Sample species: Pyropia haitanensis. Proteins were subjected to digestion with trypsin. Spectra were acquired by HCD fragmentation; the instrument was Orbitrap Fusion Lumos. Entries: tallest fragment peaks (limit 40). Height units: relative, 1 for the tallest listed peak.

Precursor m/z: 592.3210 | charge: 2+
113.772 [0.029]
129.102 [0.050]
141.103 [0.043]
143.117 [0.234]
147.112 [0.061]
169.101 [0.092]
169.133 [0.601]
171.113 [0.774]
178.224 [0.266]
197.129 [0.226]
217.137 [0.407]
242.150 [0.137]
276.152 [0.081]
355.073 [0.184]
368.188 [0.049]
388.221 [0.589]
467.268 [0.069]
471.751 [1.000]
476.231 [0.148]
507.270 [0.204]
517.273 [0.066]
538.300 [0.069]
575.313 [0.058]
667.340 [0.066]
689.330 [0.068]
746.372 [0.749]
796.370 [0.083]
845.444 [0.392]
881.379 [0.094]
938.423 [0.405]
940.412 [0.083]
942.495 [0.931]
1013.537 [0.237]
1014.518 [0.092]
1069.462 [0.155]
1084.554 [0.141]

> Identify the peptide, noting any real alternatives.
VAAPVGNVAEEK
Assignment confidence: 99%
Next best: nothing close

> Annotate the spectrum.
y9^2 (471.751) | y9 (942.495) | b2 (171.113) | y7 (746.372) | internal PV-28 (169.133) | y8 (845.444) | y10 (1013.537) | a2 (143.117) | internal PV (197.129) | y10^2 (507.270) | y4 (476.231) | y11 (1084.554) | b3 (242.150) | y2 (276.152) | internal PVGNVA (538.300) | internal PVGNV (467.268) | y1 (147.112) | y5 (575.313) | y1-18 (129.102)

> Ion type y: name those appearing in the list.
y1, y2, y4, y5, y7, y8, y9, y10 and y11.